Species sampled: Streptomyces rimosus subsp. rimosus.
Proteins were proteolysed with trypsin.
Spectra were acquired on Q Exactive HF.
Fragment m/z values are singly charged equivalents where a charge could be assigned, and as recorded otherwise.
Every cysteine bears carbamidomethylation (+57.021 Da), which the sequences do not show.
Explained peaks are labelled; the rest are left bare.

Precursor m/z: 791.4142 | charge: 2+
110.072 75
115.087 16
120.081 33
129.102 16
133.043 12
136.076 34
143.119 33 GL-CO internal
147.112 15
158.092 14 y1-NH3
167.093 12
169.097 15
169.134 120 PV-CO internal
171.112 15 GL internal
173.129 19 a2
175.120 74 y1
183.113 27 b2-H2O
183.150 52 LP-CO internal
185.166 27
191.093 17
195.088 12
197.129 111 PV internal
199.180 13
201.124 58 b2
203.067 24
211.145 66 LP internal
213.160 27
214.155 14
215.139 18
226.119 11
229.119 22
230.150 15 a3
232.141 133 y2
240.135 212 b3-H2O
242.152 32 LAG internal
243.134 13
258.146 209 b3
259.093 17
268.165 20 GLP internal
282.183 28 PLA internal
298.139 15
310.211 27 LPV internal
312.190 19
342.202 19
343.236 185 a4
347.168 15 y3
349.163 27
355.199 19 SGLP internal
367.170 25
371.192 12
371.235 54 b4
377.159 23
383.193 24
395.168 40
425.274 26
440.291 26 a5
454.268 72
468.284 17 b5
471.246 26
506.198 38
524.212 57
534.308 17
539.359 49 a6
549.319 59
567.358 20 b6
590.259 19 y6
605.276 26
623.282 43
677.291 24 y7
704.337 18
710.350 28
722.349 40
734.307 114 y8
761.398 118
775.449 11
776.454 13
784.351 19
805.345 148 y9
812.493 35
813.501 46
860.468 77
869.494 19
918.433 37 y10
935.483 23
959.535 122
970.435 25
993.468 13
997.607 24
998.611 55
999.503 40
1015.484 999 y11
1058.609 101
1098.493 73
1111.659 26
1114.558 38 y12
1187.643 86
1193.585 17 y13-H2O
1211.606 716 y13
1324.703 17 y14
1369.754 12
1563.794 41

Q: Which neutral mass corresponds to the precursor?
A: Using (m/z − 1.00728) × 2, the mass is 1580.814 Da.

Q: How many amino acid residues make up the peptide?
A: 17 amino acid residues.

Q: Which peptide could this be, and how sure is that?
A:
#1 LSGLPVPLAGSGGEDGR (99%)

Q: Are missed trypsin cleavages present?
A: Zero.

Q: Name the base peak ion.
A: Peak m/z 1015.484 -> y11: the last 11 residues (PLAGSGGEDGR), charge 1+.

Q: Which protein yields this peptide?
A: Molecular chaperone Hsp90 (SRIMR7_16025, A0ABY3Z5E6), residues 534 to 550.

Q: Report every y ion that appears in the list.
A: y1, y2, y3, y6, y7, y8, y9, y10, y11, y12, y13 and y14.